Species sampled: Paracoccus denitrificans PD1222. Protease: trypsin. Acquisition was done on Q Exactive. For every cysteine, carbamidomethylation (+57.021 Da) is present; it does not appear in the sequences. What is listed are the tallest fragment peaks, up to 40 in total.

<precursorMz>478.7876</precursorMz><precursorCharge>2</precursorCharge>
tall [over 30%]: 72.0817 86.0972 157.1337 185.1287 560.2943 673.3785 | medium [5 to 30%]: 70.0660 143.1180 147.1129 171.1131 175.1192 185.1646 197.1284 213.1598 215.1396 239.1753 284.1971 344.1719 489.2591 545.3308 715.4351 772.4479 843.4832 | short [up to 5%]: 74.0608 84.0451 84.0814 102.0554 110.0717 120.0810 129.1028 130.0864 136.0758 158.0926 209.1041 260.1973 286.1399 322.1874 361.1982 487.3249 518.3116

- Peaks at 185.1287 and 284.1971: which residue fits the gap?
  The gap is 99.0684, which matches valine (V), residue mass 99.0684.

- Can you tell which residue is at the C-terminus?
  R (arginine).

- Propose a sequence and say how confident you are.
  LAVLAQWR [99%]

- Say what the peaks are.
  {"imm(L/I)": 86.0972, "b2": 185.1287, "imm(V)": 72.0817, "y4": 560.2943, "y5": 673.3785, "a2": 157.1337, "y6": 772.4479, "internal VL-CO": 185.1646, "b3": 284.1971, "y7": 843.4832, "y1": 175.1192, "internal AV-CO": 143.1180, "y3": 489.2591, "internal VL": 213.1598, "internal AV": 171.1131, "y2-NH3": 344.1719, "y2": 361.1982, "imm(Q-NH3)": 84.0451, "y1-NH3": 158.0926}

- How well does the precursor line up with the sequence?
  The mass error is +0.3 ppm, as the calculated m/z is 478.7874.

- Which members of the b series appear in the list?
  b2 and b3.

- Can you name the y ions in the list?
  y1, y2, y3, y4, y5, y6 and y7.